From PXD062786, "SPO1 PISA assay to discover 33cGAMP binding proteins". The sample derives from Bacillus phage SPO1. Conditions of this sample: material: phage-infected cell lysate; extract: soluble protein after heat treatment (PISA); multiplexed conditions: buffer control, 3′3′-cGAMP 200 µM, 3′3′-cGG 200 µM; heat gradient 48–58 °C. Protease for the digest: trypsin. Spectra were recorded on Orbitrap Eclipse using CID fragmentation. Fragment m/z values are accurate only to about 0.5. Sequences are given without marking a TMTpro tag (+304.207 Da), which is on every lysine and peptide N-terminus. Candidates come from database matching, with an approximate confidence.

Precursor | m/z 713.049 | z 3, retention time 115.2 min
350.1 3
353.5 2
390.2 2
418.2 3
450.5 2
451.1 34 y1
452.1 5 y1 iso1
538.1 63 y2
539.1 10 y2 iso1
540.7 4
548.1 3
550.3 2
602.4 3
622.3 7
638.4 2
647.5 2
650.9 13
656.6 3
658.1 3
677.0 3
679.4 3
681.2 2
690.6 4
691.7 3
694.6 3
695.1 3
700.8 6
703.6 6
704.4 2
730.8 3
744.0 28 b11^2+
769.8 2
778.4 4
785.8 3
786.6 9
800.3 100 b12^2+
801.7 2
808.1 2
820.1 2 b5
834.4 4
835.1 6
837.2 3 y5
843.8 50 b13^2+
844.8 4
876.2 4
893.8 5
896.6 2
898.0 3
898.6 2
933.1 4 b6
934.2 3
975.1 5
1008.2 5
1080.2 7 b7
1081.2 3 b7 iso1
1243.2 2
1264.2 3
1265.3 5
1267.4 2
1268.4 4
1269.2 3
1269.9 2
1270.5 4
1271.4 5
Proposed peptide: TAEVDIM(ox)YGEGISK (99%)
Modified residues: oxidation on M7
Molecular formula: C81[13C]14H155N17[15N]4O31S
Intensity explained: 62%
Bonds covered: 7 of 13
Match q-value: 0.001
Order taken from the database: T1-D5, Y8-G9, E10-G11